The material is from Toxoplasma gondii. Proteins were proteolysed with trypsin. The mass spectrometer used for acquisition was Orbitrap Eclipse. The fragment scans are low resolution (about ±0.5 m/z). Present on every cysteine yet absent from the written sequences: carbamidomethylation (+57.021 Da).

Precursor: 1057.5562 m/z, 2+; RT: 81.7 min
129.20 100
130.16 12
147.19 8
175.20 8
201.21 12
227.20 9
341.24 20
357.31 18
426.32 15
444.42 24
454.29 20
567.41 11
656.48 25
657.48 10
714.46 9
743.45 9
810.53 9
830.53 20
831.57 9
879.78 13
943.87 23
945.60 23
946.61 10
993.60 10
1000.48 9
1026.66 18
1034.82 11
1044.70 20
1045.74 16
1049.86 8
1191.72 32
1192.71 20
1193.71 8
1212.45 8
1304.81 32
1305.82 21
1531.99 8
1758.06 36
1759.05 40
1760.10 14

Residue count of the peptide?
19 residues.

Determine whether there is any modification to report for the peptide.
Modifications to report: none.

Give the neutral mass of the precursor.
That works out to 2113.098 Da: (m/z − 1.00728) × 2.

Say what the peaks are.
y1 +K	147.19
y4 +SPI	444.42
y6 +PD	656.48
y7 +S	743.45
y8 +S	830.53
y9 +D	945.60
y10 +V	1044.70
y11 +F	1191.72
y12 +L	1304.81
y14 +NI	1531.99
y16 +PE	1758.06
y17^2 +K	943.87
y18^2 +L	1000.48
b4	454.29
b7 +ENI	810.53
y1-H2O	129.20
y10-H2O	1026.66
a2	201.21
b3 or y3	357.31
a4 or y4-H2O	426.32
y16^2 or b16^2	879.78
y6 13C	657.48
y8 13C	831.57
y9 13C	946.61
y10 13C	1045.74
y11 13C	1192.71
y12 13C	1305.82
y16 13C	1759.05

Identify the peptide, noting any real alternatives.
DLKPENILFVDSSPDSPIK
Estimated confidence: almost certain, 99%

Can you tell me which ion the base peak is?
m/z: 129.20 | Ion: y1-H2O | Description: the last residue (K), charge 1+ after loss of water

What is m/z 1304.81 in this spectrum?
The annotation at m/z 1304.81 is y12, which stands for the last 12 residues (LFVDSSPDSPIK), charge 1+.

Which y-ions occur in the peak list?
y1, y4, y6, y7, y8, y9, y10, y11, y12, y14, y16, y17 and y18.

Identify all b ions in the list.
b4 and b7.